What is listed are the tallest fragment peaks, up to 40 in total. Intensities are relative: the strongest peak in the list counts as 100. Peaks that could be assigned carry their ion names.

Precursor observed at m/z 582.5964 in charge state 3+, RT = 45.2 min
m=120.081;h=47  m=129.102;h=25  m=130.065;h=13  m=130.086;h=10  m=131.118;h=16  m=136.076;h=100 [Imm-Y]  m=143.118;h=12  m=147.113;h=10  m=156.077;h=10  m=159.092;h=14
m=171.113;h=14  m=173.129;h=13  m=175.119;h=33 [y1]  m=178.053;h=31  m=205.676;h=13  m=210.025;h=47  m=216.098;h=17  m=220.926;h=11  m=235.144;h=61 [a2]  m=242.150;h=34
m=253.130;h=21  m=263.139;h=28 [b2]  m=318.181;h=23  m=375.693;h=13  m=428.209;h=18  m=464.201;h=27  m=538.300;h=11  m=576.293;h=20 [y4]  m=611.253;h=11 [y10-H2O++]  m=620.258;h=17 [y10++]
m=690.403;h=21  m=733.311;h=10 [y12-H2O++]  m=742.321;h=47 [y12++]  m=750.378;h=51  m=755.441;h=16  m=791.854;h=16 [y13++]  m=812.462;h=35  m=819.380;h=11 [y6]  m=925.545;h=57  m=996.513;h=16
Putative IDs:
#1 YVMLPVADQDQC(cam)IR + a potassium ion in place of a proton (+37.956 Da) (site open), 0.40

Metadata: Sample source (organism): Homo sapiens. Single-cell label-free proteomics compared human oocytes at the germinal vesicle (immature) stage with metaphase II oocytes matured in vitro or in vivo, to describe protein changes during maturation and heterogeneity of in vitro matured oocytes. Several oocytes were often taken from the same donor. Enzyme used for proteolysis: trypsin. Fragment spectra were generated by HCD and measured on Q Exactive HF.